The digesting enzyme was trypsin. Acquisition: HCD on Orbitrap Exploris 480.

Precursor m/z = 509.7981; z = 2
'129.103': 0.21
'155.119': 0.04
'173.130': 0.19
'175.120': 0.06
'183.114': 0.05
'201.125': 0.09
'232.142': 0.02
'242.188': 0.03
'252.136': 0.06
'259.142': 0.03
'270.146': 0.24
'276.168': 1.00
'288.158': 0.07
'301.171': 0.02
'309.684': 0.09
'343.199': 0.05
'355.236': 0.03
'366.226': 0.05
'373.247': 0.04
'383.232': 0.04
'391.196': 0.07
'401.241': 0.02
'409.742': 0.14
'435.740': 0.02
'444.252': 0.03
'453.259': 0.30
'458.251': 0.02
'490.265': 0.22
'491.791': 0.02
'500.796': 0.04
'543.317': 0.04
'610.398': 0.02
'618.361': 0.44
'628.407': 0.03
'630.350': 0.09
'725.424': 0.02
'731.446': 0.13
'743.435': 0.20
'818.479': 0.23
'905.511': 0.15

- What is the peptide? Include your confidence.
  LSSIKVDTR
Estimated probability: 0.99

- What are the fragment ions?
  175.120  y1 +R
276.168  y2 +T
391.196  y3 +D
490.265  y4 +V
618.361  y5 +K
309.684  y5++
731.446  y6 +I
366.226  y6++
818.479  y7 +S
409.742  y7++
905.511  y8 +S
453.259  y8++
201.125  b2 +LS
288.158  b3 +S
401.241  b4 +I
628.407  b6 +KV
743.435  b7 +D
259.142  y2-NH3
301.171  y5-NH3++
444.252  y8-H2O++
183.114  b2-H2O
270.146  b3-H2O
383.232  b4-H2O
610.398  b6-H2O
725.424  b7-H2O
173.130  a2
373.247  a4
500.796  prec-H2O++
242.188  internal IK
343.199  internal KVD

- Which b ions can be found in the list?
  b2, b3, b4, b6 and b7.

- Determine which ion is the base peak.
  The ion observed at m/z 276.168 is y2. It represents the last 2 residues (TR), charge 1+.

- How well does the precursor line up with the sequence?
  Since the calculated m/z is 509.7982, the error works out to -0.2 ppm.

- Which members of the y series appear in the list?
  y1, y2, y3, y4, y5, y6, y7 and y8.